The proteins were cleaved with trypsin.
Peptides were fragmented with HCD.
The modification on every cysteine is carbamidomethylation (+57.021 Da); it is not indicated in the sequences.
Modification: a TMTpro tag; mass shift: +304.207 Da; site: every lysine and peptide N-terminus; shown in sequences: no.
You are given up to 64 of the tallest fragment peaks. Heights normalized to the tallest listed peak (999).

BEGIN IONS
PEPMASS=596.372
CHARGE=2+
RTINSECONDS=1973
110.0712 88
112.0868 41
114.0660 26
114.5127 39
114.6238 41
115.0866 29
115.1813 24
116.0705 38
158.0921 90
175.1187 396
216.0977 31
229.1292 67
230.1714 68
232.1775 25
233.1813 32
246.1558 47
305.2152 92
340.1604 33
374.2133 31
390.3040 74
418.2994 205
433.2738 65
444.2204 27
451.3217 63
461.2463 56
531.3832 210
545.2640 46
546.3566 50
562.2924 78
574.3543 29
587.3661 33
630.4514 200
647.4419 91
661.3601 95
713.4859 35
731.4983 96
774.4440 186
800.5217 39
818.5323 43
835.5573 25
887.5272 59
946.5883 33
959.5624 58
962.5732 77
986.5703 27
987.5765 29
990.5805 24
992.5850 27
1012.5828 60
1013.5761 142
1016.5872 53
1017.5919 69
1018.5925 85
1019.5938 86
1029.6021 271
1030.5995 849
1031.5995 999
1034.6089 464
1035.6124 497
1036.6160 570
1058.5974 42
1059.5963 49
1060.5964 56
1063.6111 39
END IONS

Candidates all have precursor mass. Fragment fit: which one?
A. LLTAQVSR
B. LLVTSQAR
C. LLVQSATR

Final answer: B, LLVTSQAR.

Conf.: very strong
Peak labels: y1 = 175.1187 | b2 = 531.3832 | b1 = 418.2994 | b3 = 630.4514 | y7 = 774.4440 | b4 = 731.4983 | y6 = 661.3601 | whole tag = 305.2152 | y1-NH3 = 158.0921 | y5 = 562.2924 | a1 = 390.3040 | y2-NH3 = 229.1292 | y4 = 461.2463 | y2 = 246.1558 | y5-NH3 = 545.2640 | b5 = 818.5323 | imm(R-NH3) = 112.0868 | b5-H2O = 800.5217 | b4-H2O = 713.4859 | parent-H2O^2 = 587.3661 | b6 = 946.5883 | y3 = 374.2133 | y4-NH3 = 444.2204